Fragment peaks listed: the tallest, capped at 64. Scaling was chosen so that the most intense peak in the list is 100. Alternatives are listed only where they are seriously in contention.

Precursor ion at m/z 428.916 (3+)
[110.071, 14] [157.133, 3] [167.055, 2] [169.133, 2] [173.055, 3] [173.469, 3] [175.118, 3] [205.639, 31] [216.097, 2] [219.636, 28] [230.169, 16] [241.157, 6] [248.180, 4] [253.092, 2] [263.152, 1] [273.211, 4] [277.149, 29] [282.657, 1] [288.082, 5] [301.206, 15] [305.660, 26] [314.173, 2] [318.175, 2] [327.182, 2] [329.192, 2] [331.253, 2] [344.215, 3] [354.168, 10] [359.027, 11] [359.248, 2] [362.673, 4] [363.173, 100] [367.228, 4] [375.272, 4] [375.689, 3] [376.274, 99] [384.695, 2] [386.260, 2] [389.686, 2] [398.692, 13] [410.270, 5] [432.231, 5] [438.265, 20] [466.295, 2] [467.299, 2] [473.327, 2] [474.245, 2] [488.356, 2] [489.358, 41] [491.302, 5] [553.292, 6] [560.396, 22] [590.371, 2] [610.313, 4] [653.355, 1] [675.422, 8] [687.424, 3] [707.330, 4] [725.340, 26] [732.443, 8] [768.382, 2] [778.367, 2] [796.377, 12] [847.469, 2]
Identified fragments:
* 376.274 = y1 +K(+229.16)
* 489.358 = y2 +I
* 560.396 = y3 +A
* 675.422 = y4 +D
* 732.443 = y5 +G
* 847.469 = y6 +D
* 301.206 = b1 +(+229.16)-A
* 438.265 = b2 +H
* 219.636 = b2 2+
* 553.292 = b3 +D
* 277.149 = b3 2+
* 610.313 = b4 +G
* 305.660 = b4 2+
* 725.340 = b5 +D
* 363.173 = b5 2+
* 796.377 = b6 +A
* 398.692 = b6 2+
* 359.248 = y1-NH3
* 707.330 = b5-H2O
* 354.168 = b5-H2O 2+
* 778.367 = b6-H2O
* 389.686 = b6-H2O 2+
* 273.211 = a1
* 410.270 = a2
* 768.382 = a6
* 173.055 = internal-DG
* 253.092 = internal-HD
* 288.082 = internal-DGD
* 110.071 = Imm-H
* 230.169 = cleaved tag
ID: (+229.16)-AHDGDAIK(+229.16)
Match confidence: confident
Modified residues: a TMT 6/10/11-plex tag on the N-terminus and a TMT 6/10/11-plex tag on K8 | Theoretical neutral mass: 1283.7239 Da | Matched intensity: 81% | Bond coverage: 7 of 7 | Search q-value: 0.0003 | Protein match: Nascent polypeptide-associated complex subunit alpha-like UBA domain-containing protein (CTHT_0058830, G0SCY6) | Protein positions: 109-116 | Residues the ladder does not order: none

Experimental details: The sample derives from Thermochaetoides thermophila. Sample details: strain: CGMCC 3.17990; material: mycelium; medium: CCM medium; time: 3 days growth; temperature: 30, 50 and 55 °C mixed in one TMT set; fraction: 7. Digestion was done with trypsin. Instrument: Q Exactive Plus (fragmentation by HCD).